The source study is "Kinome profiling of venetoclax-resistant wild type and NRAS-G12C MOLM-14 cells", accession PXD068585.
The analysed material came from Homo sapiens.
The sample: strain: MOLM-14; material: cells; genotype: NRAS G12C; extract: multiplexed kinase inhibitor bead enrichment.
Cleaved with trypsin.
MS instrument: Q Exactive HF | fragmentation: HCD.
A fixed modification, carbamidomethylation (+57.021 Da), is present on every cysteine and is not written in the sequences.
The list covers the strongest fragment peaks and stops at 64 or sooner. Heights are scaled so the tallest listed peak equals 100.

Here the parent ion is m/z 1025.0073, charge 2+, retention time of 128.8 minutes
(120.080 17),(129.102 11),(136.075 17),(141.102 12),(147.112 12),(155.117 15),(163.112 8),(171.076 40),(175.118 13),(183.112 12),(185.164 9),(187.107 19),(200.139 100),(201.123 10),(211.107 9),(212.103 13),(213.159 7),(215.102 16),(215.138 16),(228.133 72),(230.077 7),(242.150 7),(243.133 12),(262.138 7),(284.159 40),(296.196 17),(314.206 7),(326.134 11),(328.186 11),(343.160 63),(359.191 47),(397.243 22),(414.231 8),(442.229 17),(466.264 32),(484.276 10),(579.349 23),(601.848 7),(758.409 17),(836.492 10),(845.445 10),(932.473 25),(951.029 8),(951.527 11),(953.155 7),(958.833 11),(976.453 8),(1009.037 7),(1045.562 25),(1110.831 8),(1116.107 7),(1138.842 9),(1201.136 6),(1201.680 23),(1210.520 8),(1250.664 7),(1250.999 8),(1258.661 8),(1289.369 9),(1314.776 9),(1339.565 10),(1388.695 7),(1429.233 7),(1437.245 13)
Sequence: [Acetyl]-QIISILESM[Oxidation]SNDTSLPDK
Confidence: 0.90
Calculated monoisotopic mass: 2047.9984 Da
Precursor mass error: +0.8 ppm
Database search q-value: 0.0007
Peaks accounted for: 129.10 (y1-H2O), 147.11 (y1), 171.08 (b1), 262.14 (y2), 284.16 (b2), 296.20 (internal IIS-H2O), 314.21 (internal IIS), 359.19 (y3), 397.24 (b3), 466.26 (b4-H2O), 484.28 (b4), 579.35 (b5-H2O), 976.45 (y9), 1210.52 (y11), 1339.57 (y12)